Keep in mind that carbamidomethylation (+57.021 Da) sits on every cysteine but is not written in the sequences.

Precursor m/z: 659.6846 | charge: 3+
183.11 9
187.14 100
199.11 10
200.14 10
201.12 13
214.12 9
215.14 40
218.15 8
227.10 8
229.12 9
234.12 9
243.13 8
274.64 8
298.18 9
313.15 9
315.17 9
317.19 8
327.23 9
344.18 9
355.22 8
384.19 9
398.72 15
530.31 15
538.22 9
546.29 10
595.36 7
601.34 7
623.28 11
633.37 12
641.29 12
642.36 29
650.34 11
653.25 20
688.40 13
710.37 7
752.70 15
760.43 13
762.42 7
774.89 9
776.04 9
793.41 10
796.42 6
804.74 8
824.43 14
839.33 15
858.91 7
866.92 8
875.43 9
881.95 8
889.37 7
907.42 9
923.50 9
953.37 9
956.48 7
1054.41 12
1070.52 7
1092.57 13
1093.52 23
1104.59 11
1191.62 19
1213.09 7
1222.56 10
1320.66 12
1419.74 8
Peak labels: 218.15: y2 +AK; 688.40: y6; 1104.59: y10; 1191.62: y11 +S; 1320.66: y12 +E; 1419.74: y13 +V; 710.37: y13++; 774.89: y14++ +E; 881.95: y16++ +TL; 215.14: b2 +TI; 200.14: y2-H2O; 201.12: y2-NH3; 298.18: b3-H2O; 187.14: a2; 344.18: TLE internal
Matches:
1. TITLEVESSDTIENVKAK (strong)
Theoretical neutral mass: 1976.0314 Da
Mass error: +0.3 ppm
Explained intensity: 35%
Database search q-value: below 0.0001
Measured neutral mass: 1976.032 Da

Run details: Taxonomy: Thermochaetoides thermophila. Mitochondrial complex I was purified from the thermophilic fungus Chaetomium thermophilum for a cryo-EM structure study. A single proteomic run checks the protein composition of the purified complex. The sample: material: purified mitochondrial complex I. Protein cleavage by trypsin. Spectra were acquired by HCD fragmentation; the instrument was Orbitrap Fusion Lumos.